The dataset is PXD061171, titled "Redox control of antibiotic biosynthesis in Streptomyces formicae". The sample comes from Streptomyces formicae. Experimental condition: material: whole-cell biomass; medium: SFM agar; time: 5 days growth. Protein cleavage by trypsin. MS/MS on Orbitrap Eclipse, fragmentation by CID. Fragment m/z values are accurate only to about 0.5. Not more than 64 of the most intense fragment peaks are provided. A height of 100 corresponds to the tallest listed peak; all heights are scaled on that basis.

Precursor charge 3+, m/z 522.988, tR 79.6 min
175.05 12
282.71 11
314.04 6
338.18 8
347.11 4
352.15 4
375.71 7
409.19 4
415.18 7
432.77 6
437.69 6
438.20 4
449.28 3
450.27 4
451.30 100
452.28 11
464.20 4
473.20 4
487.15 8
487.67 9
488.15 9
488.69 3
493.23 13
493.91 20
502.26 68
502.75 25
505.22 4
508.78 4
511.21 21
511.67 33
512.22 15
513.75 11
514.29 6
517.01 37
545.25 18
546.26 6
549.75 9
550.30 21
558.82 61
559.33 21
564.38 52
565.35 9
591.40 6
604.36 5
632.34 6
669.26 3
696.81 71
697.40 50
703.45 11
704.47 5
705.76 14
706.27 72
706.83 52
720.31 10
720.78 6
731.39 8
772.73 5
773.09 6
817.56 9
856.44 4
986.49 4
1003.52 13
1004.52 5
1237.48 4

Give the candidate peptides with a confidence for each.
(tmtpro)-LWVNGELK(tmtpro)
Estimated probability: 99%

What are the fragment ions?
451.30 y1, 502.26 b6²⁺, 558.82 b7²⁺, 564.38 y2, 517.01 p-H2O³⁺, 1003.52 b6, 493.23 b6-H2O²⁺, 703.45 b3, 452.28 y1 iso1, 282.71 y2²⁺, 565.35 y2 iso1, 549.75 b7-H2O²⁺, 817.56 b4, 375.71 y4²⁺, 437.69 b5²⁺, 432.77 y5²⁺, 704.47 b3 iso1, 604.36 b2, 1004.52 b6 iso1, 409.19 b4²⁺, 986.49 b6-NH3, 856.44 b5-H2O